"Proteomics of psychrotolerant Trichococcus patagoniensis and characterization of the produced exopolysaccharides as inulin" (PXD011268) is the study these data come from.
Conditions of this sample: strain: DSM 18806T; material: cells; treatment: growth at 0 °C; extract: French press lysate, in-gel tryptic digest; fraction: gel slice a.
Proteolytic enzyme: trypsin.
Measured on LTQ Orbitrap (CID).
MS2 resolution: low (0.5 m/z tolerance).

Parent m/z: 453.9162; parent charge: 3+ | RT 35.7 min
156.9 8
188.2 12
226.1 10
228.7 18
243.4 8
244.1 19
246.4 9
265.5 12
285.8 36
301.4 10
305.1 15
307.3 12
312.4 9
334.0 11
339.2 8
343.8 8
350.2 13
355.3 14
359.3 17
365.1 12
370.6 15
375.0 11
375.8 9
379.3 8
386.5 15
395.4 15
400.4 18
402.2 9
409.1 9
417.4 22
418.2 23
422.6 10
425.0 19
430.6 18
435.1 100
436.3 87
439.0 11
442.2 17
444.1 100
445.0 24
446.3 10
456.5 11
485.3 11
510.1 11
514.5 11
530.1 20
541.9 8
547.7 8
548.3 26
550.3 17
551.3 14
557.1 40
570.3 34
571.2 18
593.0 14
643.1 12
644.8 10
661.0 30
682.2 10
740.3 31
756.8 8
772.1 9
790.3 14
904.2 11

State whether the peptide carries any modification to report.
No modifications to list.

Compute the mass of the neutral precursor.
The expression (m/z − 1.00728) × 3 evaluates to 1358.727 Da.

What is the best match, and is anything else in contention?
FISAEIENPLAR
Match probability: 99%

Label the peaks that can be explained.
285.8 y_5++, 350.2 y_6++, 359.3 y_3+, 530.1 b_5-H2O+, 548.3 b_5+, 550.3 y_10++, 570.3 y_5+, 790.3 b_7+

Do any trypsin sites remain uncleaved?
No.